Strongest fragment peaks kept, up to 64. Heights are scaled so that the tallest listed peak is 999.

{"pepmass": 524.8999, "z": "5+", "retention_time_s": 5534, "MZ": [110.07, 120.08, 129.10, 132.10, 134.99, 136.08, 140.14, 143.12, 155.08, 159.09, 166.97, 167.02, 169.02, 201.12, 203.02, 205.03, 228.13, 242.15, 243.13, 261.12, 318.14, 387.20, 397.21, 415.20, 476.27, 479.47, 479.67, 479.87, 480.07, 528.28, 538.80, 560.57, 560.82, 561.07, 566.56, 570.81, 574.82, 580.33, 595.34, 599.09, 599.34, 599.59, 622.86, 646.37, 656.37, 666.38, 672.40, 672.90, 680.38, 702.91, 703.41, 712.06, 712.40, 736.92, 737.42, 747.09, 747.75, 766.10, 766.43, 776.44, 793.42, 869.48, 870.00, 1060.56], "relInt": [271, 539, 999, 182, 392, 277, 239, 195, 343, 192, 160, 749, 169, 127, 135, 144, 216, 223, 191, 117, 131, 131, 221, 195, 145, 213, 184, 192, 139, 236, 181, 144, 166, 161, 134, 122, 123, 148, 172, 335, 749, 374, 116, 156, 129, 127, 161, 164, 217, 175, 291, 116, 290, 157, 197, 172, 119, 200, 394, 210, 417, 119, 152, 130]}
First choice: GGLPGPYIKWFLEKLKPEGLHQL, probability 0.90
Theoretical neutral mass: 2619.4577 Da
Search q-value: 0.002
From protein: Inosine triphosphate pyrophosphatase (ITPA, Q9BY32)
Measured neutral mass: 2619.463 Da
Peak assignments:
F immonium	120.08
y7	793.42
y19^3 M+1	766.43
y12^2 M+1	703.41
Y immonium	136.08
H immonium	110.07
int PGPYI	528.28
y2-18	242.15
y3	397.21
b3	228.13
y20^5	479.47
y13^2	776.44
y19^3	766.10
int PGPY	415.20
y20^5 M+2	479.87
W immonium	159.09
y2-17	243.13
y20^5 M+1	479.67
y1	132.10
y12^2	702.91
y18^3	747.09
y11^2	646.37
y20^5 M+3	480.07
int GPY	318.14
b12-18^2	656.37
y14^2	869.48

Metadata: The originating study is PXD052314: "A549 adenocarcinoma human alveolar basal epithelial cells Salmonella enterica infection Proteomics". The study covers Escherichia coli and Homo sapiens. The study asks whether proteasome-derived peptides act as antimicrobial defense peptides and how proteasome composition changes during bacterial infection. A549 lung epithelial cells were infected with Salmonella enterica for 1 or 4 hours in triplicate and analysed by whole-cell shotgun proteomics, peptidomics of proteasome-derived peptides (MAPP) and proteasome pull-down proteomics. Sample conditions: strain: A549; material: cells. Take into account that no protease digestion was applied to these peptides. The measurements used Orbitrap Exploris 480 as the mass spectrometer and HCD for fragmentation.